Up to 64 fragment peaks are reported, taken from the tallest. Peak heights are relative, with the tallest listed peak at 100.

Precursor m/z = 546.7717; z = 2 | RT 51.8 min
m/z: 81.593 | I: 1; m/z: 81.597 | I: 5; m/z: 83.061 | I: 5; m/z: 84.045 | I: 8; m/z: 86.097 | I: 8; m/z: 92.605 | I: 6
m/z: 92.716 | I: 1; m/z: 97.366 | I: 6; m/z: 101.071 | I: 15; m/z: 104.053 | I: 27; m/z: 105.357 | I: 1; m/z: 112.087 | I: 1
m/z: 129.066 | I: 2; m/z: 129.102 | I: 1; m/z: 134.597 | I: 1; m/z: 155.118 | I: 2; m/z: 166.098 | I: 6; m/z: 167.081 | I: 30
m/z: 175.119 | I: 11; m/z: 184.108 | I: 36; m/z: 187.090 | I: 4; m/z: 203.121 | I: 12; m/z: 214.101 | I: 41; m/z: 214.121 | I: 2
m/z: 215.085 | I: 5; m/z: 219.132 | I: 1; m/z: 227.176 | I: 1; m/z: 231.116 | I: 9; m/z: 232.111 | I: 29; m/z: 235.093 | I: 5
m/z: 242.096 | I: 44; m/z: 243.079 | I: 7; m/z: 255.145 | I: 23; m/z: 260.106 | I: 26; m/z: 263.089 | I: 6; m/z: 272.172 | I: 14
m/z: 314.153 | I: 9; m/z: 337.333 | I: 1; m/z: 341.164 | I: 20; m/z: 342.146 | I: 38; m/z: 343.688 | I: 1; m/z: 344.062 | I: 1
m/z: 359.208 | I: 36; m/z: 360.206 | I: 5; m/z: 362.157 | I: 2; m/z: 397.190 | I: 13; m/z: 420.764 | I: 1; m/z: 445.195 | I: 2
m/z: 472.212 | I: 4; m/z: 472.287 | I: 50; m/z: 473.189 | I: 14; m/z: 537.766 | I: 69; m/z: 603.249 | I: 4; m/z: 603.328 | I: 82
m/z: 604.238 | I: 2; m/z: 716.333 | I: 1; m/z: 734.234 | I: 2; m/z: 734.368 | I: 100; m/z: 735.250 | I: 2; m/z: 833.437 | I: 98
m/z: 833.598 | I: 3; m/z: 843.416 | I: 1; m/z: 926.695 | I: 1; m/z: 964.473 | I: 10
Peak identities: y1 +R 175.119 | y2 +P 272.172 | y5 +M(+15.99)IA 603.328 | y6 +M 734.368 | y7 +V 833.437 | y8 +M 964.473 | b2 +QM 260.106 | y2-NH3 255.145 | b2-H2O 242.096 | b2-NH3 243.079 | b3-H2O 341.164 | b3-NH3 342.146 | b4-NH3 473.189 | a1 101.071 | a2 232.111 | precursor-H2O++ 537.766 | int(MV-CO) 203.121 | int(MV) 231.116 | int(MVM) 362.157 | immonium Q-NH3 84.045 | immonium L/I 86.097 | immonium M 104.053 | immonium R-NH3 112.087
ID: QMVMM(+15.99)IAPR
Posterior probability: 90%
Next best: QMVMMIAP(+15.99)R (5%)
The site of the modification is ambiguous.
Mods: oxidation on M5 | Elemental formula: C45H81N13O12S3 | Theoretical neutral mass: 1091.5290 Da | Mass error: -0.1 ppm | Cleavages seen: 6 of 8 | Protein's organism: Paracoccus denitrificans | Stretches of unproven order: M5-A7

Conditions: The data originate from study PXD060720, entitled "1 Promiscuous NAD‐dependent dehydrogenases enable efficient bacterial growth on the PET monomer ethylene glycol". The analysed material came from Paracoccus denitrificans SD1. The sample: material: cells. Protease: trypsin. Peptides were fragmented with HCD and the spectra were recorded on Orbitrap Exploris 480.